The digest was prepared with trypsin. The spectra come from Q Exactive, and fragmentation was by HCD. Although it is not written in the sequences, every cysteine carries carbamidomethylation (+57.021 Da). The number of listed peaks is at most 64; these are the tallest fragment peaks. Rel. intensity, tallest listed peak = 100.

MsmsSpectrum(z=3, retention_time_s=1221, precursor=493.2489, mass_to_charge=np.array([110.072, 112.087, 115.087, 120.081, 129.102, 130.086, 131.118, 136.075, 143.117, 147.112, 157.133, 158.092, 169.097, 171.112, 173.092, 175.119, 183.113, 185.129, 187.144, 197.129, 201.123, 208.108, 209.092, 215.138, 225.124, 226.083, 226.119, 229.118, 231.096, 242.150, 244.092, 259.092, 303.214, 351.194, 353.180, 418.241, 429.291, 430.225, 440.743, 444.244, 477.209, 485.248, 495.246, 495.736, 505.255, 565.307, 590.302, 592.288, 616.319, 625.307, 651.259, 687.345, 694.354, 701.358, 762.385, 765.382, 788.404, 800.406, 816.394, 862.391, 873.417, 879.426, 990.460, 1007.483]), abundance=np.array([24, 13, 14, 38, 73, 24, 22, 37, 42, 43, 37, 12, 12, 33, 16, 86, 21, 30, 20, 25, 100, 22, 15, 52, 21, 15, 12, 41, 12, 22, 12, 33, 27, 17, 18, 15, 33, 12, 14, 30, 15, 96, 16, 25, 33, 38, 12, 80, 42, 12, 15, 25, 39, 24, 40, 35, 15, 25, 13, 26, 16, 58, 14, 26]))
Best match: VEELQNAEFDRK (prob. 99%)
Chemical formula: C63H100N18O23; Monoisotopic mass: 1476.7209 Da; Intensity explained: 35%; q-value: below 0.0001; Order not fixed by the main ion series: V1-E2, E3-L4
Fragment annotation:
147.112 y(1)
303.214 y(2)
418.241 y(3)
565.307 y(4)
694.354 y(5)
765.382 y(6)
879.426 y(7)
1007.483 y(8)
625.307 y(10) 2+
229.118 b(2)
129.102 y(1)-H2O
130.086 y(1)-NH3
862.391 y(7)-NH3
990.460 y(8)-NH3
495.246 y(8)-H2O 2+
495.736 y(8)-NH3 2+
201.123 a(2)
112.087 R-NH3 immonium
120.081 F immonium